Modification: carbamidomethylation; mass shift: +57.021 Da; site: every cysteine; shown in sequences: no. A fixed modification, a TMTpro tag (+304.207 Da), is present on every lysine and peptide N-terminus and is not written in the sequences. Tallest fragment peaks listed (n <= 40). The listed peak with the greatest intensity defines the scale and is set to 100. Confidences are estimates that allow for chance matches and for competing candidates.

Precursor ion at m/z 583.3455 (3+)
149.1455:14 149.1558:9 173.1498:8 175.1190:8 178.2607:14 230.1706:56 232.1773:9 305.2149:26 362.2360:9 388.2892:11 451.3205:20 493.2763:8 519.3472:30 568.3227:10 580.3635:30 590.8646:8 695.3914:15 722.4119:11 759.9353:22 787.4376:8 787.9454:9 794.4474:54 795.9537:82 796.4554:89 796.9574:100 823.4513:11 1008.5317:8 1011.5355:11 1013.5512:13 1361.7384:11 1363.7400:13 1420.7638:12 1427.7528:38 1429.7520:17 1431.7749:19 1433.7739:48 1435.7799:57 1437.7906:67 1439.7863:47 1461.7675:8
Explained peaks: whole tag = 305.21; b1 = 362.24; y1 = 451.32; b2 = 493.28; y2 = 580.36; y3 = 695.39; y4 = 823.45
Ranked matches:
1) GMKQDEK [0.90]
Formula: C57[13C]21H133N13[15N]6O22S | Intensity explained: 11% | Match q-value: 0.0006 | Protein: Myosin-binding protein C, cardiac-type (Mybpc3, O70468) | Precursor neutral mass: 1747.015 Da

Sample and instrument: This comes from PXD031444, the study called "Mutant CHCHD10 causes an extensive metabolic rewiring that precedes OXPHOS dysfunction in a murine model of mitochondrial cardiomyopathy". The sample was sourced from Mus musculus. Sample details: material: heart. Digestion: trypsin. Spectra from Orbitrap Fusion Lumos, fragmentation method HCD.